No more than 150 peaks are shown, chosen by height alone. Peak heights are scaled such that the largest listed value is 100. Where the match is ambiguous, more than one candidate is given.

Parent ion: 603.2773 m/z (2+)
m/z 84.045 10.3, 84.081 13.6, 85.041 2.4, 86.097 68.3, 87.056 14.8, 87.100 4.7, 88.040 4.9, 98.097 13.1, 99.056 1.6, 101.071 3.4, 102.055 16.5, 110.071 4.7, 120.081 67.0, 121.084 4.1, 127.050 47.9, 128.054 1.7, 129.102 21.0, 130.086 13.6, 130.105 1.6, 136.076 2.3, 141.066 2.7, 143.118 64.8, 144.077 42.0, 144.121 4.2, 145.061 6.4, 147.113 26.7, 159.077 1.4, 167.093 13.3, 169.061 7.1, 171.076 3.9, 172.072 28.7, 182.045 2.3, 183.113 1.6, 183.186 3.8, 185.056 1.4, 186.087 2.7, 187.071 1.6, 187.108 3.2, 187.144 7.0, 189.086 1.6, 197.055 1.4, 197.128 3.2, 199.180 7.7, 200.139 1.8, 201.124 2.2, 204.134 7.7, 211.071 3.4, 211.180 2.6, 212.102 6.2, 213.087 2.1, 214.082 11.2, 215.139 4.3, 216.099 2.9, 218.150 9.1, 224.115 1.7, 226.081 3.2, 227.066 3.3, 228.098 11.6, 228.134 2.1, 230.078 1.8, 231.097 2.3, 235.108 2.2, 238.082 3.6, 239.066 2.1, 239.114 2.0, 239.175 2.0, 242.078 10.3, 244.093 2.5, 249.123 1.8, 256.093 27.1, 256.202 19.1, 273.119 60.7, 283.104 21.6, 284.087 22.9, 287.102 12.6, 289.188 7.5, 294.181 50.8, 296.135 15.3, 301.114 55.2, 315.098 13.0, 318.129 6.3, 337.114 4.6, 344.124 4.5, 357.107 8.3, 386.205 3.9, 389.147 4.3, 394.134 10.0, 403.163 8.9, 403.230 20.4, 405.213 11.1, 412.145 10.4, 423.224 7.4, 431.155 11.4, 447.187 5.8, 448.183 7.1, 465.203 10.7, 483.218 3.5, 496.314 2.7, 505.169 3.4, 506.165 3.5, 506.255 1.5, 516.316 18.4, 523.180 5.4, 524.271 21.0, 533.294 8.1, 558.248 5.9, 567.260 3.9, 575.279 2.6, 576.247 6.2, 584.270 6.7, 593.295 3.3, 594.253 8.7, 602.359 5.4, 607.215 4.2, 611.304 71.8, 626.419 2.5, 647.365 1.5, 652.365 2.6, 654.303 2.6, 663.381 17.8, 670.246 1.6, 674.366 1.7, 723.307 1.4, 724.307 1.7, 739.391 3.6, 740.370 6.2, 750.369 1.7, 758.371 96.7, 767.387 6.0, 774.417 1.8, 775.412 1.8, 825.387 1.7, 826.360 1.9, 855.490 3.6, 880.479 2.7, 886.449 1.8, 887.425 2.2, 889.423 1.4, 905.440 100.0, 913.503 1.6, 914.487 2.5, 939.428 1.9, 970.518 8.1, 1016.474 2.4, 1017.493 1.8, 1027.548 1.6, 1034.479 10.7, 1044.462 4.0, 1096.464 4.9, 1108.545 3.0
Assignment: [+57.0215]-NEFFSTEFK (60%); alternatively NE[+57.0215]FFSTEFK (15%); alternatively anything else (25%)
The doubt is over which residue is modified.
Observed mass: 1204.540 Da
Assigned peaks (first sequence):
* 84.045 = E-18 immonium
* 84.081 = K-17 immonium
* 87.056 = N immonium
* 102.055 = E immonium
* 120.081 = F immonium
* 121.084 = F immonium+i
* 129.102 = y1-18
* 130.086 = y1-17
* 130.105 = y1-18+i
* 144.077 = a1
* 147.113 = y1
* 171.076 = internal-ST-18
* 172.072 = b1
* 189.086 = internal-ST
* 213.087 = internal-TE-18
* 231.097 = internal-TE
* 235.108 = internal-FS
* 273.119 = a2
* 283.104 = b2-18
* 284.087 = b2-17
* 294.181 = y2
* 301.114 = b2
* 318.129 = internal-STE
* 405.213 = y3-18
* 423.224 = y3
* 431.155 = b3-17
* 448.183 = b3
* 524.271 = y4
* 593.295 = y5-18
* 611.304 = y5
* 758.371 = y6
* 887.425 = y7-18
* 905.440 = y7
* 1016.474 = y8-18
* 1034.479 = y8

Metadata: Sample source (organism): Flavobacterium johnsoniae. Sample details: strain: CJ1827 (streptomycin-resistant derivative of ATCC 17061); material: cell lysate; medium: Casitone Yeast Extract (CYE); extract: anti-GFP co-immunoprecipitation after DSSO cross-linking. Protein digestion was performed with trypsin. The instrument used was Q Exactive Plus. Where isotope peaks gave a fragment's charge, it was converted to its singly charged m/z.